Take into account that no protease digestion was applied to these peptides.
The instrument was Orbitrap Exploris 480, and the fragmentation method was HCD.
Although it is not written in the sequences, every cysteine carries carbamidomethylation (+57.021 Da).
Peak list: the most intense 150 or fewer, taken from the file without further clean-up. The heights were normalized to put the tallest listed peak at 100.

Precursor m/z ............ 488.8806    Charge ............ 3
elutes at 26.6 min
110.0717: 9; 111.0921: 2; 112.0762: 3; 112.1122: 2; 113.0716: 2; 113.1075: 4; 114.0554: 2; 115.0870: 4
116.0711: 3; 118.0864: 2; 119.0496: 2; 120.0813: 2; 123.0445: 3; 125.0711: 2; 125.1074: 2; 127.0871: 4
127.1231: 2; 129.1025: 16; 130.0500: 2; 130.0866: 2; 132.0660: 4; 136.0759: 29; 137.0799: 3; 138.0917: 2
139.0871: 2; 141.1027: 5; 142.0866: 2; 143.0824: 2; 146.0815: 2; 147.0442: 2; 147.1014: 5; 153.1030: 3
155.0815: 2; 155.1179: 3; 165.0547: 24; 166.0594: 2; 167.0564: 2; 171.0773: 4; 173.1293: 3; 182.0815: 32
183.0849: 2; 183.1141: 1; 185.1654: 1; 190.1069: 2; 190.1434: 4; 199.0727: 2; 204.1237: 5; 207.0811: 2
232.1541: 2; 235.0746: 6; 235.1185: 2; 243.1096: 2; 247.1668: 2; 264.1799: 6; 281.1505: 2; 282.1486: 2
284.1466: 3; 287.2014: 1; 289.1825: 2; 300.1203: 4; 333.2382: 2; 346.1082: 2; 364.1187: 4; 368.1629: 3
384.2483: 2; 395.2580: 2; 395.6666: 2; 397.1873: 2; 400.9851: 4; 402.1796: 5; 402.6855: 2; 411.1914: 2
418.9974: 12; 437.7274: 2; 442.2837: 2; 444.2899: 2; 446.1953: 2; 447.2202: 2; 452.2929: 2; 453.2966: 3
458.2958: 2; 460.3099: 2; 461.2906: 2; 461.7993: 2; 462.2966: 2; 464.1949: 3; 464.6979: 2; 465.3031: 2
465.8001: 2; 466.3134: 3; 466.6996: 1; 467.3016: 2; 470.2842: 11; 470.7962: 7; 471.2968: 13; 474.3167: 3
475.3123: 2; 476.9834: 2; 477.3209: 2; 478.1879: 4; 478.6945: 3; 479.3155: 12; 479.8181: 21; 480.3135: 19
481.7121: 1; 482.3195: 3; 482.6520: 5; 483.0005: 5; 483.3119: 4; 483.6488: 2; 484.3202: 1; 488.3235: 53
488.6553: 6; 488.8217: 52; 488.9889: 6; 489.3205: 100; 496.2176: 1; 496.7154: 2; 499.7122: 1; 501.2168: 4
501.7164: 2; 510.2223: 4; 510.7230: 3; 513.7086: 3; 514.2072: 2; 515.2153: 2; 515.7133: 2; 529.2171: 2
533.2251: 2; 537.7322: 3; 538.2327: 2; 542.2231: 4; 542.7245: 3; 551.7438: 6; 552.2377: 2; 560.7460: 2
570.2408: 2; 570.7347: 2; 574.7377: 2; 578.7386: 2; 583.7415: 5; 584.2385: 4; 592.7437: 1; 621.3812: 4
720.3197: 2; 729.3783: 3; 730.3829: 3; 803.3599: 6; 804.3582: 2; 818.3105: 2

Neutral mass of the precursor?
(m/z − 1.00728) × 3 = 1463.620 Da.

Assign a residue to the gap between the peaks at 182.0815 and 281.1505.
Here the gap is 99.0690, a match for valine (V) with its residue mass of 99.0684.

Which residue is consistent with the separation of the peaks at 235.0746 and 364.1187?
Between the peaks lies a gap of 129.0441, matching glutamate (E), for which the residue mass is 129.0426.

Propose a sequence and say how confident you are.
1. M[+15.9949]SEPHYGHAGTVY: high, 99%

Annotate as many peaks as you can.
y1 182.0815
immonium Y 136.0759
immonium H 110.0717
b2 235.0746
b11-H2O++ 583.7415
b10++ 542.2231
b8++ 478.1879
b3 364.1187
b3-CH4SO 300.1203
b11-H2O++ 13C 584.2385
b2-CH4SO 171.0773
b9++ 513.7086
b10++ 13C 542.7245
immonium Y 13C 137.0799
y2 281.1505
b9++ 13C 514.2072
y1 13C 183.0849
b3-H2O 346.1082
a2 207.0811
b7 818.3105
b11++ 592.7437

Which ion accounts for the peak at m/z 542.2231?
The signal at m/z 542.2231 is annotated b10++: the first 10 residues (MSEPHYGHAG), charge 2+.

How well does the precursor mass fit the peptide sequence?
We calculate m/z 488.8786, so the error is +4.1 ppm.

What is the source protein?
Kelch-like protein 9 (KLHL9, Q9P2J3), residues 432 to 444; it is shared, with other genes numbering 1.

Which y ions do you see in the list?
y1 and y2.